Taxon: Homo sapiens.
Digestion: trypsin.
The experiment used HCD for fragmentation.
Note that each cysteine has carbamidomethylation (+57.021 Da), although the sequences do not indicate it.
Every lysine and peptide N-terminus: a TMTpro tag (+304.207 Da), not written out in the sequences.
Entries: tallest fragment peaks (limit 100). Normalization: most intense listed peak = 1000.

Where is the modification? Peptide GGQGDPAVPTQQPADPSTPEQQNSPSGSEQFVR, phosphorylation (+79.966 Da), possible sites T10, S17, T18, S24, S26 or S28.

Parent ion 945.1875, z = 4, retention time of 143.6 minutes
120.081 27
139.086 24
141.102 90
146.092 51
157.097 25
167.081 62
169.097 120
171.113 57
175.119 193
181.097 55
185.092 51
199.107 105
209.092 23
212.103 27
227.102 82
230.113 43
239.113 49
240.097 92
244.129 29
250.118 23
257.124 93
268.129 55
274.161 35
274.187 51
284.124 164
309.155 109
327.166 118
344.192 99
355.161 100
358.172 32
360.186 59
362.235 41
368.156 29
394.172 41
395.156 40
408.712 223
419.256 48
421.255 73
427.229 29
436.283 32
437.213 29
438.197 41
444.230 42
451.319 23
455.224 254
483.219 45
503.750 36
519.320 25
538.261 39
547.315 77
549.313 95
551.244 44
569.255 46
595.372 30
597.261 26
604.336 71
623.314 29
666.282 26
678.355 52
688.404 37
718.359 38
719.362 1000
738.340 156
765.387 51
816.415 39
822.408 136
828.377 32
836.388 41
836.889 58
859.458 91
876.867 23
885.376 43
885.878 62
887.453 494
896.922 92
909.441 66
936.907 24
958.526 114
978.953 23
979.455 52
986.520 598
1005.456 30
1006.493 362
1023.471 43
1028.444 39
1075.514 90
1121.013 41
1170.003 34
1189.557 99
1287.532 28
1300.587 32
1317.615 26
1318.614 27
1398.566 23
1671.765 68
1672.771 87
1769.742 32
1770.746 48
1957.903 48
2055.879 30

The peptide is GGQGDPAVPTQQPADPSTPEQQNS(ph)PSGSEQFVR, with the modification on S24. There is a fit between y8++ at 455.224, y8 at 909.441 and y9 at 1006.493 and S24, and none between y8++ at 455.224, y8 at 909.441 and y9 at 1006.493 and S26. S24 fits y8++ at 455.224, y7 at 822.408 and y9 at 1006.493; the alternative, S28, fails to. Checked against y15++ at 885.376, y11 at 1287.532 and y15 at 1769.742: S24 fits, no fit for T18.

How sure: secure
Peak identities: 120.081: F immonium, 141.102: internal PA-CO, 157.097: internal PS-CO, 167.081: internal PS-H2O, 169.097: internal PA, 171.113: internal AV, 175.119: y1, 181.097: internal PT-H2O, 185.092: internal PS, 199.107: internal PT, 209.092: internal PE-H2O, 212.103: internal TQ-H2O, 227.102: internal PE, 230.113: internal TQ, 257.124: internal QQ, 274.187: y2, 284.124: internal DPA, 309.155: internal PTQ-H2O, 327.166: internal PTQ, 355.161: internal PEQ, 358.172: internal TQQ, 362.235: b1, 419.256: b2, 421.255: y3, 455.224: y8++, 483.219: internal PEQQ, 503.750: y9++, 519.320: a3, 538.261: y10-H3PO4++, 547.315: b3, 549.313: y4, 569.255: internal PADPST, 597.261: internal PEQQN, 604.336: b4, 623.314: internal PTQQPA, 678.355: y5, 719.362: b5, 765.387: y6, 816.415: b6, 822.408: y7, 836.388: y15-H3PO4++, 836.889: y15-H3PO4++ isotope, 859.458: a7, 876.867: y15-NH3++, 885.376: y15++, 885.878: y15++ isotope, 887.453: b7, 909.441: y8, 958.526: a8, 978.953: y18-H3PO4++, 979.455: y18-H3PO4++ isotope, 986.520: b8, 1006.493: y9, 1075.514: y10-H3PO4, 1189.557: y11-H3PO4, 1287.532: y11, 1317.615: y12-H3PO4, 1318.614: y12-H3PO4 isotope, 1398.566: y12-NH3, 1671.765: y15-H3PO4, 1672.771: y15-H3PO4 isotope, 1769.742: y15, 1770.746: y15 isotope